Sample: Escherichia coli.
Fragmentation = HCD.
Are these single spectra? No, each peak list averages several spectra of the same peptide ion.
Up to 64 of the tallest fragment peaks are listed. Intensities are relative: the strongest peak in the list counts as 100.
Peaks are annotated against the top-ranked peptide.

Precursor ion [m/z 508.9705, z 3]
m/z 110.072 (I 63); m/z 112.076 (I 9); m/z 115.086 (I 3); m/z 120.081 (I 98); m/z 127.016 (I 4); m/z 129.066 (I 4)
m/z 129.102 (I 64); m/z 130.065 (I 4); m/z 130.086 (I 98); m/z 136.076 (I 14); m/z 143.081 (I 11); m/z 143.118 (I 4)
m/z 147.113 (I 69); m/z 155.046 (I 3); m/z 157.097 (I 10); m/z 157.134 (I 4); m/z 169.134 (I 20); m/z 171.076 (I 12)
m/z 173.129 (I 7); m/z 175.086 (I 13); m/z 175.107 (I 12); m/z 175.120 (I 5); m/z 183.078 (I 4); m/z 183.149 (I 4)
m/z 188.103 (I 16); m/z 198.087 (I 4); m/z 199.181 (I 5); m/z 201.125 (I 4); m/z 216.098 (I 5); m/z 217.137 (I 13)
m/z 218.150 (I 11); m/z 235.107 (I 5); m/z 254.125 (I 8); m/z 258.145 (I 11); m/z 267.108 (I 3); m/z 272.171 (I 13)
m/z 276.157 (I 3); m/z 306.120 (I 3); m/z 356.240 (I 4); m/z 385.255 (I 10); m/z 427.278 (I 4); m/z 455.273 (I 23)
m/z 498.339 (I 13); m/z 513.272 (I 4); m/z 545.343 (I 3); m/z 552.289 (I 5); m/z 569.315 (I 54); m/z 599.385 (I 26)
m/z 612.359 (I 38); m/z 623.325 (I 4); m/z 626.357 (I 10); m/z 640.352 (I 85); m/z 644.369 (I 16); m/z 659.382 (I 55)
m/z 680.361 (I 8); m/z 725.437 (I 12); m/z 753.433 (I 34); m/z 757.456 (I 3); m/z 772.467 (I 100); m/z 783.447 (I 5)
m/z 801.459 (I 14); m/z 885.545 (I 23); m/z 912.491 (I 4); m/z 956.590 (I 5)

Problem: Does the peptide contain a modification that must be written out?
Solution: No modification to report.

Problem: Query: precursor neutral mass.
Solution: Mass (neutral) 1523.890 Da, computed as (m/z − 1.00728) × 3.

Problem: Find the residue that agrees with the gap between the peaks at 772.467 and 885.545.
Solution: Subtraction gives 113.078, which matches the residue mass of leucine or isoleucine (L/I) (113.084).

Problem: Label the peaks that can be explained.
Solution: y1-H2O 129.102, y2-NH3++ 130.065, y1-NH3 130.086, y1 147.113, b3-NH3 254.125, y2-H2O 258.145, y2 276.157, a5 427.278, b5 455.273, NRLE internal 513.272, y4 545.343, b6-NH3 552.289, b6 569.315, a7 612.359, b7-NH3 623.325, b7 640.352, y5 659.382, y13-H2O++ 725.437, b8 753.433, y6 772.467, y7 885.545, y8 956.590

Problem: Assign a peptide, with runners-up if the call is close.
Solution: GRGIANALLNRLEK
Estimated probability: 99%
Also possible: nothing close